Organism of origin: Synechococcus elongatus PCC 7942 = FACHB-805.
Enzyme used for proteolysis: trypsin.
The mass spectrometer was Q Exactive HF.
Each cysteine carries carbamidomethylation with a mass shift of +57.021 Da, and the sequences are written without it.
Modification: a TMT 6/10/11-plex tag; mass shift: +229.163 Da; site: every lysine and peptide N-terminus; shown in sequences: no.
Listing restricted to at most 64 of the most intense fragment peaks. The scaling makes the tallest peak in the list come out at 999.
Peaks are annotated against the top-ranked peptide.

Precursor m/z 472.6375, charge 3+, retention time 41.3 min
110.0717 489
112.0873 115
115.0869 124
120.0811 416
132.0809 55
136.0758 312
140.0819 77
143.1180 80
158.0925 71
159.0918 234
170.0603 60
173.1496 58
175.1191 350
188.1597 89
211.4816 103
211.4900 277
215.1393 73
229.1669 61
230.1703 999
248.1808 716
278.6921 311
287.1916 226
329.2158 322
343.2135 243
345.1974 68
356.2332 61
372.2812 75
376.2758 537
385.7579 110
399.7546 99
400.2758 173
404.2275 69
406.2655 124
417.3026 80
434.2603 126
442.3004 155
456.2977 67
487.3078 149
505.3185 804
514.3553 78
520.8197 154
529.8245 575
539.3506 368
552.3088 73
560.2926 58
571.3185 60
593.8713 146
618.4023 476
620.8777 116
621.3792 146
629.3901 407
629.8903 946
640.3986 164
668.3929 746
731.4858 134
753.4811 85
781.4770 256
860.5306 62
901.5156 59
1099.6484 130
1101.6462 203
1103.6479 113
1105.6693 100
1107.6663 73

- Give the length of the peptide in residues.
  The peptide is 8 residues long.

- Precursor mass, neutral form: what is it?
  The value is 1414.891 Da, the product of (m/z − 1.00728) and 3.

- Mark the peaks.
  y_1 +K 376.2758, y_2 +E 505.3185, y_3 +I 618.4023, y_4 +I 731.4858, y_5 +E 860.5306, b_1 +G 287.1916, b_2 +L 400.2758, b_3++ +R 278.6921, b_4++ +E 343.2135, b_5++ +I 399.7546, b_6++ +I 456.2977, b_7++ +E 520.8197, y_2-H2O 487.3078, b_3-NH3 539.3506, b_4-NH3 668.3929, b_5-NH3 781.4770, a_2 372.2812, immonium R-NH3 112.0873, tag ion 230.1703

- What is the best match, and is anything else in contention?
  GLREIIEK
Probability: 99%
Could also be: none

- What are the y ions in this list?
  y1, y2, y3, y4 and y5.

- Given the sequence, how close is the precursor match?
  Theoretical m/z 472.6377; mass error -0.5 ppm.

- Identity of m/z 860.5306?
  m/z 860.5306 is due to y_5, that is, the last 5 residues (EIIEK), charge 1+.

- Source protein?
  Phycobiliprotein ApcE (apcE, P28035, Synechococcus sp.), residues 187 to 194.